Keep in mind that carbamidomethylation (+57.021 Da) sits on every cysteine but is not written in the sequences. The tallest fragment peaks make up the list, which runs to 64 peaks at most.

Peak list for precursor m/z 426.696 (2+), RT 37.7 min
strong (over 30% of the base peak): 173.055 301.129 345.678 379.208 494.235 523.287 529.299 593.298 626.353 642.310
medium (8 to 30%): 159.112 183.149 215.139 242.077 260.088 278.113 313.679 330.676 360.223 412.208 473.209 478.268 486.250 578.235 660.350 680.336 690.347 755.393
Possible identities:
  DGSVDFGR 99%
Mods: none; Elemental formula: C35H53N11O14; Share of listed intensity explained: 42%; Backbone bonds with an ion: 4 of 7; Stretches of unproven order: D1-G2, F6-R8
Ions assigned: 173.055 (b2) | 242.077 (b3-H2O) | 260.088 (b3) | 379.208 (y3) | 494.235 (y4) | 593.298 (y5) | 680.336 (y6)

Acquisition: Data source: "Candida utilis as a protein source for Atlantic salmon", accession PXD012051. The sample material stems from Salmo salar. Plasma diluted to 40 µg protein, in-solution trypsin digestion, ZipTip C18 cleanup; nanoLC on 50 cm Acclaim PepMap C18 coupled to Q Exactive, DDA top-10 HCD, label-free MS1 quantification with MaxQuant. Experimental condition: material: blood plasma. Proteins were subjected to digestion with trypsin. Acquired on Q Exactive.